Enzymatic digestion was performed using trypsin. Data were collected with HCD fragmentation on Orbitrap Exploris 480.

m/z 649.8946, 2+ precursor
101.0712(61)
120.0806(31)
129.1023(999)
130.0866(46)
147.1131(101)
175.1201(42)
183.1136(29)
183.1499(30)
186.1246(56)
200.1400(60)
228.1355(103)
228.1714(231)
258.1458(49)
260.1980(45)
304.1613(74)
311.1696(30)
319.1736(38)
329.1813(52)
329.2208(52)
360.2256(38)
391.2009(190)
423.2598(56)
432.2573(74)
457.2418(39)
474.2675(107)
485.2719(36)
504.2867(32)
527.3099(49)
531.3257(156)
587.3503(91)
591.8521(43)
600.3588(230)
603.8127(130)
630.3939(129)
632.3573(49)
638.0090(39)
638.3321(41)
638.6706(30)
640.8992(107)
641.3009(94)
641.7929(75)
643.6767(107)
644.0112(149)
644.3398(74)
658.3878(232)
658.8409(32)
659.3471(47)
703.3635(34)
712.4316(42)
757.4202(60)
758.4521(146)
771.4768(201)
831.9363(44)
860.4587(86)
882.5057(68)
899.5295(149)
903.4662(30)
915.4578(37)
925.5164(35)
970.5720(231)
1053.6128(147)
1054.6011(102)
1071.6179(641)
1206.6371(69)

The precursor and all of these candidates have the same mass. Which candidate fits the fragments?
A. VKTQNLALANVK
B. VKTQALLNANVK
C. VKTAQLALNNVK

The answer is VKTAQLALNNVK, option C. b and y ions matched: 9 for A, 11 for B and 15 for C.

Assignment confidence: confident
Peak assignments: 101.0712 (Imm-Q), 129.1023 (y1-H2O), 130.0866 (y1-NH3), 147.1131 (y1), 228.1714 (b2), 329.2208 (b3), 360.2256 (y3), 457.2418 (y4-NH3), 474.2675 (y4), 527.3099 (b10²⁺), 587.3503 (y5), 591.8521 (y11-NH3²⁺), 600.3588 (y11²⁺), 640.8992 (precursor-H2O²⁺), 658.3878 (y6), 712.4316 (b7), 771.4768 (y7), 882.5057 (y8-NH3), 899.5295 (y8), 970.5720 (y9), 1053.6128 (b10), 1054.6011 (y10-NH3), 1071.6179 (y10)
Looks chimeric with: QVKENFEEGKQVVISGR [z=3] - 175.1201 (y1), 228.1355 (b2), 319.1736 (y3), 432.2573 (y4), 485.2719 (b4), 531.3257 (y5), 630.3939 (y6), 758.4521 (y7)